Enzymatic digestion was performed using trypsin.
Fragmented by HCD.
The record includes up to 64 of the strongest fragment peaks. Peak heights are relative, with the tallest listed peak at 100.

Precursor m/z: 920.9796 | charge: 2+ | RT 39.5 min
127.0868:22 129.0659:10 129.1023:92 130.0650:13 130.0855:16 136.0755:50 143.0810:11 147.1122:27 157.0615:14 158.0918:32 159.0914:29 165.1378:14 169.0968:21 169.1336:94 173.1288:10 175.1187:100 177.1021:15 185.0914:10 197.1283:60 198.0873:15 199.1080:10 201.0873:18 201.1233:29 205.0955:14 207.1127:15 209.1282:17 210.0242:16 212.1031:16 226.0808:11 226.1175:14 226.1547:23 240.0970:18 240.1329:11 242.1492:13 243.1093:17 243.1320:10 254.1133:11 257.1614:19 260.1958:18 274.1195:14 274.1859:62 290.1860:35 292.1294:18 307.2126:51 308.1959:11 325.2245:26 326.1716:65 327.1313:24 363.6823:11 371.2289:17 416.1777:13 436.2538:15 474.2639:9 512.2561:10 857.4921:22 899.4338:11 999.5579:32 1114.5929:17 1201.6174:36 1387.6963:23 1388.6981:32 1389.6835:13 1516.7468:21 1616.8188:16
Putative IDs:
* KPVEWSDAAAIQAAEVR [0.99]
Modified residues: none
Calculated monoisotopic mass: 1839.9479 Da
Precursor mass error: -1.8 ppm
Matched intensity: 41%
Ion assignments: 158.0918 y1-NH3; 159.0914 imm W; 175.1187 y1; 209.1282 b2-NH3; 226.1547 b2; 257.1614 y2-NH3; 274.1859 y2; 307.2126 b3-H2O; 308.1959 b3-NH3; 325.2245 b3; 326.1716 internal PVE; 436.2538 b4-H2O; 474.2639 y4; 857.4921 y8; 999.5579 y10; 1114.5929 y11; 1201.6174 y12; 1387.6963 y13; 1388.6981 y13 M+1; 1516.7468 y14